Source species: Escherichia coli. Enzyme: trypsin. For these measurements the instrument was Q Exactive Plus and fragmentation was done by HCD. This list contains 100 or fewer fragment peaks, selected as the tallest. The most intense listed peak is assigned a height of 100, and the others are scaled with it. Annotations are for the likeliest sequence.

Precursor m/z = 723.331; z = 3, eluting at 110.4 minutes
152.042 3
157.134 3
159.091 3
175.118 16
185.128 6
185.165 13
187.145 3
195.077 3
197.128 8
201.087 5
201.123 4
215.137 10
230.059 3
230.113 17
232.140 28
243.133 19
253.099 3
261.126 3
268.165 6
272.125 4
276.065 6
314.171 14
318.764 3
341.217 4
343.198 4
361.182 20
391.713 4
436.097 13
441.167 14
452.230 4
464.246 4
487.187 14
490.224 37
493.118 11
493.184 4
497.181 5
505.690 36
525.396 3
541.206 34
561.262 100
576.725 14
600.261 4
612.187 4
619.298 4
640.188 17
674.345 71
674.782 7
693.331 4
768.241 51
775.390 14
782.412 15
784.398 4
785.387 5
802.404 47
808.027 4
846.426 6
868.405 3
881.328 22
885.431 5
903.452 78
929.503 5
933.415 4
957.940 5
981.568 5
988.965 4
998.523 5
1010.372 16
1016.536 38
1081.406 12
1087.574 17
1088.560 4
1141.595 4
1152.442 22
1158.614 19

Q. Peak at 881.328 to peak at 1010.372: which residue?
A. The interval measures 129.044 and matches glutamate (E), residue mass 129.043.

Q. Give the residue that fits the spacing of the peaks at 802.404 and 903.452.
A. Observed 101.048, residue mass 101.048, matched to threonine (T).

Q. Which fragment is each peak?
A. y1 175.12, y2 232.14, y3 361.18, y4 490.22, y5 561.26, y6 674.35, y7 802.40, y8 903.45, y8²⁺ 452.23, y9 1016.54, y10 1087.57, y11 1158.61, b2 276.07, b3 436.10, b4 493.12, b5 640.19, b6 768.24, b7 881.33, b8 1010.37, b9 1081.41, b10 1152.44, y7-H2O 784.40, y9-H2O 998.52, a5 612.19, internal AL-CO 157.13, internal AL 185.13, internal LT-CO 187.15, internal LT-H2O 197.13, internal EA 201.09, internal LT 215.14, internal TQ 230.11, internal LE 243.13, internal EAA 272.13, internal LEA 314.17, internal LTQ 343.20, internal C(cam)GFQ 493.18

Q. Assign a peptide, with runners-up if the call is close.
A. C(cam)DC(cam)GFQLEAALTQIAEEGR [99%]

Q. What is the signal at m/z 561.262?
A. Peak m/z 561.262 -> y5: the last 5 residues (AEEGR), charge 1+.